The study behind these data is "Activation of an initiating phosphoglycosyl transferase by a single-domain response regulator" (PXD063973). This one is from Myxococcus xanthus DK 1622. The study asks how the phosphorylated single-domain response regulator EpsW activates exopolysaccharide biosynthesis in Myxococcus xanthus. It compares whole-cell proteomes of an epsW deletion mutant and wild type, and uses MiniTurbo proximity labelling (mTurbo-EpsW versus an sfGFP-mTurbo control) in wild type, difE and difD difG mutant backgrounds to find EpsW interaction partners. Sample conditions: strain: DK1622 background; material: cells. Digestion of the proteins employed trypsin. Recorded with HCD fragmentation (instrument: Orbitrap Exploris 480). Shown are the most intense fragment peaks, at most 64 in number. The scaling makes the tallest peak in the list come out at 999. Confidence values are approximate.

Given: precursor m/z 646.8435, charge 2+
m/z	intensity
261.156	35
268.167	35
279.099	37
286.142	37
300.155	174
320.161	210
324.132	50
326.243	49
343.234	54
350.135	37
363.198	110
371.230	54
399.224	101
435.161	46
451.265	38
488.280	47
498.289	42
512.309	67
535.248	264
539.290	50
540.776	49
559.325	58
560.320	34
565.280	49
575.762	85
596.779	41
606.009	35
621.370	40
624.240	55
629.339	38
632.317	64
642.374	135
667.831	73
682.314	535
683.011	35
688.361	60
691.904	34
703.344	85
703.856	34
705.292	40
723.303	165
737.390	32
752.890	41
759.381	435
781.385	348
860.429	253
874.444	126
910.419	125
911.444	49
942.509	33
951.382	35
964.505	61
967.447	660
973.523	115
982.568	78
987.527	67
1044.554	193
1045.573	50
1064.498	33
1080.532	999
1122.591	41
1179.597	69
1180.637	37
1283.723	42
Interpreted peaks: int GEV = 286.142, int LGE = 300.155, b(3) = 326.243, y(3) = 363.198, int VLGE = 399.224, b(5) = 512.309, y(5) = 535.248, y(10)++ = 540.776, y(6) = 682.314, y(7) = 781.385, y(8) = 910.419, y(9) = 967.447, y(10) = 1080.532, y(11) = 1179.597
Hits:
  IVLGEVFGDTSR (prob. 99%)
Molecular formula: C57H93N15O19
Monoisotopic mass: 1291.6772 Da
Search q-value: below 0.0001
Observed mass: 1291.672 Da
Order taken from the database: G8-D9, T10-R12
Likely also present: EHGEGGGVPMIWEAVQNK (3+), giving y(2) = 261.156, b(3) = 324.132, y(4) = 488.280, b(7) = 624.240, y(6) = 688.361, b(8) = 723.303, y(7) = 874.444, y(8) = 987.527